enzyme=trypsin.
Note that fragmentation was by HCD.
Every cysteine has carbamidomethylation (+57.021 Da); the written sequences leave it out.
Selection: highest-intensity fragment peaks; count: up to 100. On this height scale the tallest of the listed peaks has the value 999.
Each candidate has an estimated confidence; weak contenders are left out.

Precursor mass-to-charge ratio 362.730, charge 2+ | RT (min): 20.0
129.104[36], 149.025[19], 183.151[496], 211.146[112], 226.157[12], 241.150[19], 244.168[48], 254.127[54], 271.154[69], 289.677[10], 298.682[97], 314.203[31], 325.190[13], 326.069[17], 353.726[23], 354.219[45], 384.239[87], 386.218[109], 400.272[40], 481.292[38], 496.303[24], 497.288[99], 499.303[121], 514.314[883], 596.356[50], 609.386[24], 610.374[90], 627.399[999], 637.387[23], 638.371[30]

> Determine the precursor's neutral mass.
It comes to 723.445 Da, via (m/z − 1.00728) × 2.

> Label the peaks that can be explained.
627.399 [y5], 514.314 [y4], 183.151 [a2], 211.146 [b2], 497.288 [y4-NH3], 610.374 [y5-NH3], 384.239 [int(LNR)], 271.154 [int(NR)], 244.168 [y2], 354.219 [precursor-NH3(2+)], 400.272 [y3], 481.292 [b4], 129.104 [y1-H2O], 314.203 [y5(2+)], 496.303 [y4-H2O], 353.726 [precursor-H2O(2+)], 241.150 [b4(2+)], 325.190 [b3], 226.157 [y2-H2O], 289.677 [b5(2+)]

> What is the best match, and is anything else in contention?
PLNRPK
Assignment confidence: very strong, 98%

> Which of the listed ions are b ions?
b2, b3, b4 and b5.

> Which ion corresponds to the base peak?
The ion at m/z 627.399 is y5, corresponding to the last 5 residues (LNRPK), charge 1+.

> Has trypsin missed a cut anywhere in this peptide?
Missed cleavages: none.